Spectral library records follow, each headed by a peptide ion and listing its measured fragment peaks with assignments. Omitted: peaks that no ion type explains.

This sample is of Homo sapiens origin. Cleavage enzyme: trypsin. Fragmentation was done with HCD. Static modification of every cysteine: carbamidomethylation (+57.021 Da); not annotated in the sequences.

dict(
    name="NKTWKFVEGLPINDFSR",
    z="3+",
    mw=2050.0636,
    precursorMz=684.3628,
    masses=[848.424,424.716,638.288,183.149,1203.649,751.373,226.118,409.218,243.144,1018.528,120.081,905.475,211.144,602.329,1147.564,344.193,530.271,159.091,961.508,904.970,524.245,545.787,1186.626,831.400,650.852,761.404,175.118],
    heights=[100,67,34,21,16,14,11,10,10,9,9,8,6,6,6,5,5,5,5,5,5,4,4,4,3,3,3],
    annotation=["y(7)","y(7)++","y(5)","internal LP-CO","b(10)","y(6)","b(2)-NH3","y(3)","b(2)","y(9)","F immonium","y(15)++ M+1","internal LP","b(10)++","y(10)","b(3)","b(4)","W immonium","y(8)","y(15)++","y(4)","b(9)++","b(10)-NH3","y(7)-NH3","b(11)++","y(13)++","y(1)"]
)
How sure: confident, 99%